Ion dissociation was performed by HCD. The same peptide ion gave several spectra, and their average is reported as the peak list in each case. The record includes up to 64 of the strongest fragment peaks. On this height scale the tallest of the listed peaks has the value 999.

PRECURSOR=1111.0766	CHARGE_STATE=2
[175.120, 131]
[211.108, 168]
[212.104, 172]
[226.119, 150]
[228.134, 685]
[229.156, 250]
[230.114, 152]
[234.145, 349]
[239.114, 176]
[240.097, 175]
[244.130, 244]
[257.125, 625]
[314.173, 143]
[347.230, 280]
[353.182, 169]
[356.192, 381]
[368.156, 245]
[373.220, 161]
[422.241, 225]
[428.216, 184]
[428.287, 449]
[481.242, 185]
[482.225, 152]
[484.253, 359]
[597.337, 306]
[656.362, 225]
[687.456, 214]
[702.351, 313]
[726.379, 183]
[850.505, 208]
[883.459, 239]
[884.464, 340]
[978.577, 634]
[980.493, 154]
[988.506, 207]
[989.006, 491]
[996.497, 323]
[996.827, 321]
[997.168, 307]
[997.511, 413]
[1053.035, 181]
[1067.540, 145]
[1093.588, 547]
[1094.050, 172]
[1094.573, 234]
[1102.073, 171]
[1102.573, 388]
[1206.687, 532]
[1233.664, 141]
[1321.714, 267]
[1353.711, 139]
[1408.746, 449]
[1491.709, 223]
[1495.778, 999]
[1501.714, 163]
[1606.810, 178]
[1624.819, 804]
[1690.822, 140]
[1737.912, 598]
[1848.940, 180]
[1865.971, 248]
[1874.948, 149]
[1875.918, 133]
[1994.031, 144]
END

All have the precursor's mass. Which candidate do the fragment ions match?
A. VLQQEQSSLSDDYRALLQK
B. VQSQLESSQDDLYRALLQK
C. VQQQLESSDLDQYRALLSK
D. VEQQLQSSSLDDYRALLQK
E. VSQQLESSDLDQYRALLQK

It's C: VQQQLESSDLDQYRALLSK. Compare the matched b and y ions: 4 for A, 3 for B, 22 for C, 4 for D and 0 for E.

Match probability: 0.99
Fragment matches: 1495.778 (y13); 1624.819 (y14); 228.134 (b2); 978.577 (y8); 257.125 (int(QQ)); 1737.912 (y15); 1093.588 (y9); 1206.687 (y10); 989.006 (y17-NH3++); 1408.746 (y12); 997.511 (y17++); 1102.573 (precursor-NH3++); 356.192 (b3); 484.253 (b4); 234.145 (y2); 597.337 (b5); 347.230 (y3); 1321.714 (y11); 1865.971 (y16); 1094.573 (y9 M+1); 687.456 (y6); 850.505 (y7); 988.506 (y17-H2O++); 726.379 (b6); 1053.035 (y18-NH3++); 1848.940 (y16-NH3); 1606.810 (y14-H2O); 1102.073 (precursor-H2O++); 211.108 (b2-NH3); 1874.948 (b16); 1994.031 (y17); 1690.822 (b14)